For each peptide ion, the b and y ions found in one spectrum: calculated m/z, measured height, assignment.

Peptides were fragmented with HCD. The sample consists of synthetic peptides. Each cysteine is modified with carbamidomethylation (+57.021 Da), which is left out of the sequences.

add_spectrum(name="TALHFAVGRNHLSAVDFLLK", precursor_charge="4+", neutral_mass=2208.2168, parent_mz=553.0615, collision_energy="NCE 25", ms2={147.1128: (16, "y(1)"), 173.0921: (29, "b(2)"), 260.1969: (8, "y(2)"), 286.1761: (4, "b(3)"), 367.7260: (5, "y(6)^2+"), 402.2160: (11, "b(11)^3+"), 423.2350: (5, "b(4)"), 439.9107: (44, "b(12)^3+"), 446.7606: (4, "y(8)^2+"), 468.9214: (37, "b(13)^3+"), 477.2694: (2, "b(9)^2+"), 492.6004: (10, "b(14)^3+"), 503.3026: (7, "y(9)^2+"), 520.3494: (11, "y(4)"), 525.6232: (5, "b(15)^3+"), 547.3141: (2, "y(15)^3+"), 563.9655: (22, "b(16)^3+"), 596.3369: (17, "y(16)^3+"), 602.8203: (100, "b(11)^2+"), 612.9883: (5, "b(17)^3+"), 635.3763: (20, "y(5)"), 641.3406: (2, "b(6)"), 642.0233: (53, "y(17)^3+"), 650.6830: (3, "b(18)^3+"), 659.3624: (11, "b(12)^2+"), 679.7180: (71, "y(18)^3+"), 688.3777: (2, "b(19)^3+"), 702.8784: (6, "b(13)^2+"), 703.3970: (15, "y(19)^3+"), 734.4447: (14, "y(6)"), 738.3969: (6, "b(14)^2+"), 787.9312: (2, "b(15)^2+"), 805.4818: (22, "y(7)"), 820.4676: (5, "y(15)^2+"), 845.4446: (9, "b(16)^2+"), 892.5139: (57, "y(8)"), 894.0018: (7, "y(16)^2+"), 918.9788: (13, "b(17)^2+"), 975.5209: (3, "b(18)^2+")})

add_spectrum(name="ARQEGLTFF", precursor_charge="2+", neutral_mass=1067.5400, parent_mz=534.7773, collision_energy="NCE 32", ms2={166.0863: (67, "y(1)"), 313.1547: (61, "y(2)"), 356.2041: (6, "b(3)"), 378.7036: (11, "b(7)^2+"), 485.2467: (12, "b(4)"), 542.2681: (15, "b(5)"), 655.3522: (42, "b(6)"), 756.3999: (100, "b(7)"), 903.4683: (37, "b(8)")})

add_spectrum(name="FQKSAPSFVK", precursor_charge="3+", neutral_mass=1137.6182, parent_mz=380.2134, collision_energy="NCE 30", ms2={147.1128: (81, "y(1)"), 197.1284: (7, "y(3)^2+"), 246.1343: (7, "b(4)^2+"), 246.1812: (60, "y(2)"), 276.1343: (43, "b(2)"), 281.6528: (4, "b(5)^2+"), 289.1708: (76, "y(5)^2+"), 393.2496: (37, "y(3)"), 404.2292: (14, "b(3)"), 432.2529: (9, "y(8)^2+"), 480.2816: (100, "y(4)"), 491.2613: (35, "b(4)"), 562.2984: (21, "b(5)"), 577.3344: (100, "y(5)"), 648.3715: (12, "y(6)"), 735.4036: (39, "y(7)"), 746.3832: (4, "b(7)"), 893.4516: (1, "b(8)")})

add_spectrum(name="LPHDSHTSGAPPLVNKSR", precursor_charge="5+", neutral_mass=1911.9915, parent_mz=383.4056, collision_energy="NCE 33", ms2={175.1190: (52, "y(1)"), 211.1441: (61, "b(2)"), 252.6481: (7, "y(4)^2+"), 262.1510: (37, "y(2)"), 271.8362: (5, "y(7)^3+"), 302.1823: (8, "y(5)^2+"), 344.1641: (10, "b(6)^2+"), 358.7243: (8, "y(6)^2+"), 390.2459: (40, "y(3)"), 407.2507: (42, "y(7)^2+"), 466.7147: (4, "b(9)^2+"), 502.2332: (10, "b(10)^2+"), 504.2889: (100, "y(4)"), 550.7596: (48, "b(11)^2+"), 603.3573: (62, "y(5)"), 716.4413: (20, "y(6)"), 813.4941: (20, "y(7)")})

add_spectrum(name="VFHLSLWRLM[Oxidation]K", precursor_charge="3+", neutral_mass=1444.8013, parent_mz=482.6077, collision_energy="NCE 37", ms2={147.1128: (36, "y(1)"), 247.1441: (12, "b(2)"), 294.1482: (15, "y(2)"), 375.2100: (5, "y(5)^2+"), 384.2030: (72, "b(3)"), 407.2323: (7, "y(3)"), 431.7520: (16, "y(6)^2+"), 475.2680: (45, "y(7)^2+"), 497.2871: (5, "b(4)"), 520.2954: (7, "b(8)^2+"), 531.8101: (26, "y(8)^2+"), 563.3334: (21, "y(4)"), 600.3395: (36, "y(9)^2+"), 749.4127: (50, "y(5)"), 862.4968: (28, "y(6)"), 949.5288: (100, "y(7)"), 1062.6128: (47, "y(8)")})

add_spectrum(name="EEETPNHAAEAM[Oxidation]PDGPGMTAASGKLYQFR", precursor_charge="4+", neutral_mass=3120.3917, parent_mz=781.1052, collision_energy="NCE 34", ms2={175.1190: (19, "y(1)"), 259.0925: (37, "b(2)"), 322.1874: (13, "y(2)"), 388.1351: (10, "b(3)"), 419.1723: (3, "b(7)^2+"), 427.7478: (3, "y(6)^2+"), 450.2459: (18, "y(3)"), 456.2585: (5, "y(7)^2+"), 489.1827: (5, "b(4)"), 490.2094: (5, "b(9)^2+"), 499.7745: (9, "y(8)^2+"), 509.5977: (4, "y(14)^3+"), 535.2931: (11, "y(9)^2+"), 554.7307: (11, "b(10)^2+"), 570.8116: (9, "y(10)^2+"), 590.2493: (12, "b(11)^2+"), 599.2980: (31, "y(17)^3+"), 613.3093: (41, "y(4)"), 621.3355: (18, "y(11)^2+"), 648.3098: (2, "y(18)^3+"), 686.8557: (8, "y(12)^2+"), 715.3665: (13, "y(13)^2+"), 726.3933: (44, "y(5)"), 763.8928: (45, "y(14)^2+"), 792.4036: (73, "y(15)^2+"), 837.3373: (6, "b(7)"), 849.9171: (20, "y(16)^2+"), 854.4883: (12, "y(6)"), 878.4127: (2, "y(25)^3+"), 898.4434: (100, "y(17)^2+"), 908.3745: (6, "b(8)"), 911.5098: (30, "y(7)"), 971.9611: (3, "y(18)^2+"), 979.4116: (10, "b(9)"), 998.5418: (47, "y(8)"), 1069.5789: (38, "y(9)"), 1108.4541: (14, "b(10)"), 1140.6160: (37, "y(10)"), 1179.4912: (20, "b(11)"), 1241.6637: (38, "y(11)"), 1326.5266: (6, "b(12)"), 1372.7042: (6, "y(12)"), 1429.7256: (8, "y(13)"), 1526.7784: (4, "y(14)"), 1583.7999: (2, "y(15)")})

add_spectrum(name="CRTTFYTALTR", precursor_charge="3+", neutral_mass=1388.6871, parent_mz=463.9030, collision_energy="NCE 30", ms2={175.1190: (38, "y(1)"), 276.1666: (19, "y(2)"), 389.2507: (56, "y(3)"), 418.1867: (3, "b(3)"), 460.2878: (75, "y(4)"), 465.7105: (3, "b(7)^2+"), 501.2291: (12, "b(8)^2+"), 519.2344: (44, "b(4)"), 561.3355: (100, "y(5)"), 666.3028: (98, "b(5)"), 724.3988: (31, "y(6)"), 829.3661: (29, "b(6)")})

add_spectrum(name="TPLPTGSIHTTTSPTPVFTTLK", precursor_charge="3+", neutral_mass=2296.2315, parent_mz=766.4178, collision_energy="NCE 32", ms2={147.1128: (10, "y(1)"), 199.1077: (100, "b(2)"), 260.1969: (10, "y(2)"), 312.1918: (72, "b(3)"), 361.2445: (13, "y(3)"), 403.2445: (12, "y(7)^2+"), 409.2445: (4, "b(4)"), 452.7480: (13, "b(9)^2+"), 453.7684: (1, "y(8)^2+"), 462.2922: (15, "y(4)"), 502.2948: (4, "y(9)^2+"), 503.2718: (8, "b(10)^2+"), 510.2922: (3, "b(5)"), 545.8108: (2, "y(10)^2+"), 553.7957: (3, "b(11)^2+"), 567.3137: (1, "b(6)"), 604.3195: (2, "b(12)^2+"), 609.3607: (19, "y(5)"), 647.8355: (2, "b(13)^2+"), 654.3457: (2, "b(7)"), 696.3619: (1, "b(14)^2+"), 708.4291: (2, "y(6)"), 746.8857: (4, "b(15)^2+"), 765.9117: (9, "y(14)^2+"), 767.4298: (6, "b(8)"), 795.4121: (7, "b(16)^2+"), 805.4818: (35, "y(7)"), 822.4538: (1, "y(15)^2+"), 844.9464: (3, "b(17)^2+"), 865.9698: (1, "y(16)^2+"), 894.4805: (4, "y(17)^2+"), 904.4887: (3, "b(9)"), 906.5295: (5, "y(8)"), 918.4805: (1, "b(18)^2+"), 945.0044: (5, "y(18)^2+"), 993.5308: (56, "y(19)^2+"), 1003.5823: (32, "y(9)"), 1050.0728: (10, "y(20)^2+"), 1090.6143: (14, "y(10)"), 1098.5991: (1, "y(21)^2+"), 1106.5841: (1, "b(11)"), 1191.6620: (12, "y(11)"), 1207.6317: (1, "b(12)"), 1292.7096: (12, "y(12)"), 1294.6637: (4, "b(13)"), 1393.7573: (10, "y(13)"), 1492.7642: (1, "b(15)"), 1530.8163: (5, "y(14)")})

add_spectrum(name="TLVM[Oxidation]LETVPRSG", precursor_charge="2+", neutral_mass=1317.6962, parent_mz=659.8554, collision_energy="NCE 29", ms2={215.1390: (77, "b(2)"), 314.2074: (27, "b(3)"), 319.1725: (4, "y(3)"), 416.2252: (100, "y(4)"), 461.2428: (26, "b(4)"), 503.2553: (16, "y(9)^2+"), 515.2936: (21, "y(5)"), 552.7896: (27, "y(10)^2+"), 574.3269: (8, "b(5)"), 578.8234: (1, "b(10)^2+"), 609.3315: (2, "y(11)^2+"), 616.3413: (52, "y(6)"), 622.3394: (1, "b(11)^2+"), 703.3695: (5, "b(6)"), 745.3839: (69, "y(7)"), 804.4172: (3, "b(7)"), 858.4680: (76, "y(8)"), 903.4856: (1, "b(8)"), 1005.5034: (50, "y(9)"), 1104.5718: (23, "y(10)")})

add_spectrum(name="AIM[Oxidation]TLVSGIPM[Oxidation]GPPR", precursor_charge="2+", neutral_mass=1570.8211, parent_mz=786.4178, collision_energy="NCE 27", ms2={175.1190: (1, "y(1)"), 185.1284: (5, "b(2)"), 272.1717: (1, "y(2)"), 332.1638: (20, "b(3)"), 369.2245: (5, "y(3)"), 426.2459: (5, "y(4)"), 433.2115: (25, "b(4)"), 546.2956: (22, "b(5)"), 573.2814: (1, "y(5)"), 645.3640: (15, "b(6)"), 670.3341: (100, "y(6)"), 694.3572: (3, "y(13)^2+"), 732.3961: (5, "b(7)"), 783.4182: (10, "y(7)"), 789.4175: (7, "b(8)"), 840.4396: (47, "y(8)"), 902.5016: (9, "b(9)"), 927.4717: (93, "y(9)"), 1026.5400: (93, "y(10)"), 1139.6241: (11, "y(11)"), 1240.6719: (17, "y(12)")})

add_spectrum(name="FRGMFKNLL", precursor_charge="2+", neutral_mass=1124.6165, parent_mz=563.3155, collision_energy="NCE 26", ms2={132.1019: (2, "y(1)"), 245.1860: (14, "y(2)"), 304.1768: (4, "b(2)"), 359.2289: (4, "y(3)"), 361.1983: (1, "b(3)"), 384.2047: (9, "b(6)^2+"), 411.7307: (1, "y(7)^2+"), 441.2262: (43, "b(7)^2+"), 487.3239: (4, "y(4)"), 492.2387: (9, "b(4)"), 497.7682: (100, "b(8)^2+"), 634.3923: (2, "y(5)"), 639.3072: (23, "b(5)"), 767.4021: (62, "b(6)"), 822.4542: (3, "y(7)"), 881.4451: (20, "b(7)"), 994.5291: (2, "b(8)")})

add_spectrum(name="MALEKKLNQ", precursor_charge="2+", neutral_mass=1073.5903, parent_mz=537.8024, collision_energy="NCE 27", ms2={147.0764: (24, "y(1)"), 203.0849: (76, "b(2)"), 261.1194: (10, "y(2)"), 316.1689: (29, "b(3)"), 374.2034: (2, "y(3)"), 380.2216: (2, "y(6)^2+"), 436.7636: (100, "y(7)^2+"), 445.2115: (13, "b(4)"), 464.7679: (12, "b(8)^2+"), 472.2822: (70, "y(8)^2+"), 502.2984: (19, "y(4)"), 573.3065: (2, "b(5)"), 630.3933: (41, "y(5)"), 701.4014: (6, "b(6)"), 759.4359: (51, "y(6)"), 814.4855: (14, "b(7)"), 872.5200: (55, "y(7)"), 928.5284: (13, "b(8)"), 943.5571: (23, "y(8)")})

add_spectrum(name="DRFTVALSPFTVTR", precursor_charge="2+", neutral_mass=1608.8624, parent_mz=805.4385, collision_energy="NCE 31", ms2={175.1190: (11, "y(1)"), 272.1353: (7, "b(2)"), 276.1666: (2, "y(2)"), 375.2350: (1, "y(3)"), 419.2037: (1, "b(3)"), 445.7402: (1, "b(8)^2+"), 520.2514: (1, "b(4)"), 567.8007: (1, "b(10)^2+"), 618.3246: (1, "b(11)^2+"), 619.3198: (2, "b(5)"), 690.3569: (2, "b(6)"), 720.4039: (7, "y(6)"), 747.9250: (100, "y(13)^2+"), 803.4410: (6, "b(7)"), 807.4359: (10, "y(7)"), 890.4730: (10, "b(8)"), 920.5200: (7, "y(8)"), 991.5571: (14, "y(9)"), 1090.6255: (6, "y(10)"), 1134.5942: (2, "b(10)"), 1191.6732: (6, "y(11)"), 1235.6418: (3, "b(11)"), 1334.7103: (2, "b(12)"), 1338.7416: (11, "y(12)"), 1435.7579: (5, "b(13)")})

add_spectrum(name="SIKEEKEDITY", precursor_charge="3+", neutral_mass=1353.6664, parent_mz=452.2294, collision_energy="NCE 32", ms2={182.0812: (100, "y(1)"), 201.1234: (21, "b(2)"), 283.1288: (13, "y(2)"), 329.2183: (2, "b(3)"), 422.7242: (10, "b(7)^2+"), 458.2609: (10, "b(4)"), 480.2376: (23, "b(8)^2+"), 536.7797: (4, "b(9)^2+"), 587.3035: (13, "b(5)"), 715.3985: (2, "b(6)"), 844.4411: (8, "b(7)"), 959.4680: (6, "b(8)")})